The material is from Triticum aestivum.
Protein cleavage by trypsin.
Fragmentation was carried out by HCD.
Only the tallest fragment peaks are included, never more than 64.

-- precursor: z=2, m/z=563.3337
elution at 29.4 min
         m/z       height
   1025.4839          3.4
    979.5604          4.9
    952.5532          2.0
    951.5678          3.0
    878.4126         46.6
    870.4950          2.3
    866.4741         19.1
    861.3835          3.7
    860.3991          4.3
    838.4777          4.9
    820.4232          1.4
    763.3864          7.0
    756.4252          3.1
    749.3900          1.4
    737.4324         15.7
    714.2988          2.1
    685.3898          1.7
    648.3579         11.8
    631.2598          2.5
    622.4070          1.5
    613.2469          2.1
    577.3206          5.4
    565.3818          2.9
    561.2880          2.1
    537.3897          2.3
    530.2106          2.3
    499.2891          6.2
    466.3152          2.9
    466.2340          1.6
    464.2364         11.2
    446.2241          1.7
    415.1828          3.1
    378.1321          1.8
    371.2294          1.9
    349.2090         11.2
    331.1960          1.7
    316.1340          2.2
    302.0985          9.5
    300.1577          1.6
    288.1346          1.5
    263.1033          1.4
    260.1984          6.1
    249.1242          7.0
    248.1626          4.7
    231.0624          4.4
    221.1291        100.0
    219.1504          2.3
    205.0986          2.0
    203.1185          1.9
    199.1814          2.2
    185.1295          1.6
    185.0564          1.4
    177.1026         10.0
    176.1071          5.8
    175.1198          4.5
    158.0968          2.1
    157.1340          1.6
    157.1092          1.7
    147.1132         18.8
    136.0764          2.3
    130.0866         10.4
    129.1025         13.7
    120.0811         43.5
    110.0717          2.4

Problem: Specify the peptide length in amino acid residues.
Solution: 10 amino acid residues.

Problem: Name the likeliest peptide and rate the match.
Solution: RVPLVGDELK, probability 99%

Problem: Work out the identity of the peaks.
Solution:
* 129.1025 = y1-H2O
* 130.0866 = y1-NH3
* 147.1132 = y1
* 260.1984 = y2
* 302.0985 = int GDE
* 371.2294 = y3-H2O
* 415.1828 = int GDEL
* 466.3152 = b4
* 537.3897 = a5
* 561.2880 = y5
* 565.3818 = b5
* 622.4070 = b6
* 737.4324 = b7
* 838.4777 = a8
* 866.4741 = b8
* 870.4950 = y8
* 951.5678 = a9
* 979.5604 = b9